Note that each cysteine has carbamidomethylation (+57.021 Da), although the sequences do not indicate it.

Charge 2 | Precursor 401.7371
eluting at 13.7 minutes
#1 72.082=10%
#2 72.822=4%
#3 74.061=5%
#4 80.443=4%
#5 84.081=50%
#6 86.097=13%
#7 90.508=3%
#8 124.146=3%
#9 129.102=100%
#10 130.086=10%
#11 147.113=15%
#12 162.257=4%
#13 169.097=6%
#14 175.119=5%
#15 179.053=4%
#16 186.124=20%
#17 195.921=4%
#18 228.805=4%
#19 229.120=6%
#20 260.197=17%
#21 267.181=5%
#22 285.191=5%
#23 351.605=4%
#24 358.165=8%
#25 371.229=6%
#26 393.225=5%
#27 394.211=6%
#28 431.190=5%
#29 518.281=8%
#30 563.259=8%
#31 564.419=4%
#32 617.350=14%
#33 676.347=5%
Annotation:
* 147.113 = y1 +K
* 260.197 = y2 +L
* 518.281 = y4 +EE
* 617.350 = y5 +V
* 186.124 = b2 +GK
* 285.191 = b3 +V
* 129.102 = y1-H2O
* 130.086 = y1-NH3
* 371.229 = y3-H2O
* 169.097 = b2-NH3
* 267.181 = b3-H2O
* 393.225 = p-NH3^2
* 72.082 = Imm-V
* 84.081 = Imm-K-NH3
* 86.097 = Imm-L/I
Best hit: GKVEELK - almost certain
Elemental formula: C35H63N9O12
Monoisotopic mass: 801.4596 Da
Backbone bonds with an ion: 4 of 6
Order not fixed by the main ion series: G1-K2

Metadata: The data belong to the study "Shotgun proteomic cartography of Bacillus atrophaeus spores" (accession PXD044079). Species of origin: Bacillus atrophaeus ATCC 9372. Experimental condition: strain: ATCC 9372; material: spores; extract: SDS-PAGE single band, trypsin digest. Digestion of the proteins employed trypsin. Measurements were performed with Q Exactive HF as the instrument.